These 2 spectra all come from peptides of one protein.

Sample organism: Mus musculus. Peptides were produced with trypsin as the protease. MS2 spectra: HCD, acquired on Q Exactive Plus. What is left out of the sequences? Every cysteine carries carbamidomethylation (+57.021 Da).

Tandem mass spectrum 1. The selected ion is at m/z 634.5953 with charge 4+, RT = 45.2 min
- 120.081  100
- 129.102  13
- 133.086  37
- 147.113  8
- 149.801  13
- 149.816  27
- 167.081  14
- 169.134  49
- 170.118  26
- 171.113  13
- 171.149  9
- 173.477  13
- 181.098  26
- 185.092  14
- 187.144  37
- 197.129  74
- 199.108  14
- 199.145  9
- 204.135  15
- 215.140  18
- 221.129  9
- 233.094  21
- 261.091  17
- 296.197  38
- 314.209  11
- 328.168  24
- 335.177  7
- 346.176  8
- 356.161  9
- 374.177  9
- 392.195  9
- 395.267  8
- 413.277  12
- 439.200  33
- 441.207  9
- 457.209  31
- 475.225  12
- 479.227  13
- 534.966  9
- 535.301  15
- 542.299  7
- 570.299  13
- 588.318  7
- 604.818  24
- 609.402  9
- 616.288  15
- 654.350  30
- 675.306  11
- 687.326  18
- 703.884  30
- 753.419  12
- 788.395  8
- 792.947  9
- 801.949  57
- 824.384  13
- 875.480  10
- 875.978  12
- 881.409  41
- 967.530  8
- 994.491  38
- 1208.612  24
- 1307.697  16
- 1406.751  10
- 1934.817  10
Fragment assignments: 147.11 (y1 +K), 204.14 (y2 +G), 335.18 (y3 +M), 392.20 (y4 +G), 479.23 (y5 +S), 616.29 (y6 +H), 687.33 (y7 +A), 824.38 (y8 +H), 881.41 (y9 +G), 441.21 (y9(2+)), 994.49 (y10 +I), 1208.61 (y11 +K[hydroxyisobutyryl]), 604.82 (y11(2+)), 1307.70 (y12 +V), 654.35 (y12(2+)), 1406.75 (y13 +V), 703.88 (y13(2+)), 753.42 (y14(2+) +V), 801.95 (y15(2+) +P), 534.97 (y15(3+)), 875.48 (y16(2+) +F), 261.09 (b2 +EM), 374.18 (b3 +L), 475.23 (b4 +T), 129.10 (y1-H2O), 792.95 (y15-H2O(2+)), 356.16 (b3-H2O), 457.21 (b4-H2O), 570.30 (b5-H2O), 233.09 (a2), 346.18 (a3), 169.13 (int. PV-CO), 171.11 (int. IG), 171.15 (int. VV-CO), 181.10 (int. PT-H2O), 187.14 (int. LT-CO), 197.13 (int. PV), 199.11 (int. PT), 199.15 (int. VV), 215.14 (int. LT), 296.20 (int. PVV), 314.21 (int. VK[hydroxyisobutyryl]), 395.27 (int. PVVV), 413.28 (int. VVK[hydroxyisobutyryl]), 542.30 (int. PTFPV), 609.40 (int. PVVVK[hydroxyisobutyryl]), 120.08 (F immonium), 535.30 (y15(3+) iso1), 875.98 (y16(2+) iso1)
Sequence: EMLTLPTFPVVVK[hydroxyisobutyryl]IGHAHSGMGK
Probability: 0.90
Other contenders: -

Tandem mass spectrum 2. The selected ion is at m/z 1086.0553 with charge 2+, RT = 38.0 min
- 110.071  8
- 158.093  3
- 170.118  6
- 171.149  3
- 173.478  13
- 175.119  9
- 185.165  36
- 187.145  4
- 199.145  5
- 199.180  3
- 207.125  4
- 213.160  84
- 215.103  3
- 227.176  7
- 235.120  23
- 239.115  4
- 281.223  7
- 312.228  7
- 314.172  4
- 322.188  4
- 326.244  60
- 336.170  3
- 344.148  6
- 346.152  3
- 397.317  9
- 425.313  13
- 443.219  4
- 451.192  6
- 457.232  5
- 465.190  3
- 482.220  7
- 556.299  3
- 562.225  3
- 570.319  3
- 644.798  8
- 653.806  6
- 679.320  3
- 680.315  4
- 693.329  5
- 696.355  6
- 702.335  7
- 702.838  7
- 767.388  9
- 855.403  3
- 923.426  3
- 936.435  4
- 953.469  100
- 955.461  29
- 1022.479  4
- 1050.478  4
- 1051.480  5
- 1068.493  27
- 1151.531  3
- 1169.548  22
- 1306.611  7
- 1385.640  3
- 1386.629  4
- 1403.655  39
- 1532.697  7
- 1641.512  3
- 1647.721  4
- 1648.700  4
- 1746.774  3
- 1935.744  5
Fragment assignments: 175.12 (y1 +R), 322.19 (y2 +F), 482.22 (y3 +C), 696.36 (y4 +K[hydroxyisobutyryl]), 767.39 (y5 +A), 953.47 (y6 +W), 1068.49 (y7 +D), 1169.55 (y8 +T), 1306.61 (y9 +H), 653.81 (y9(2+)), 1403.66 (y10 +P), 702.34 (y10(2+)), 1532.70 (y11 +E), 1647.72 (y12 +D), 923.43 (y14(2+) +VV), 213.16 (b2 +VL), 326.24 (b3 +L), 425.31 (b4 +V), 158.09 (y1-NH3), 465.19 (y3-NH3), 679.32 (y4-NH3), 936.44 (y6-NH3), 1050.48 (y7-H2O), 1051.48 (y7-NH3), 1151.53 (y8-H2O), 644.80 (y9-H2O(2+)), 1385.64 (y10-H2O), 1386.63 (y10-NH3), 693.33 (y10-H2O(2+)), 185.17 (a2), 397.32 (a4), 171.15 (int. VV-CO), 199.15 (int. VV), 199.18 (int. LL-CO), 207.13 (int. PH-CO), 215.10 (int. VD), 227.18 (int. LL), 235.12 (int. PH), 239.12 (int. HT), 312.23 (int. LVV), 314.17 (int. VVD), 336.17 (int. PHT), 344.15 (int. VDE), 451.19 (int. PHTD), 110.07 (H immonium), 702.84 (y10(2+) iso1)
Sequence: VLLVVDEPHTDWAK[hydroxyisobutyryl]CFR
Probability: 0.90
Other contenders: -

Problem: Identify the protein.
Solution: Synapsin-2 (Syn2, Q64332).

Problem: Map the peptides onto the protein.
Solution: VLLVVDEPHTDWAKCFR (116-132), EMLTLPTFPVVVKIGHAHSGMGK (258-280).

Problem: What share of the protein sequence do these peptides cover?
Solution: In residues: 40 of 586, or 7%.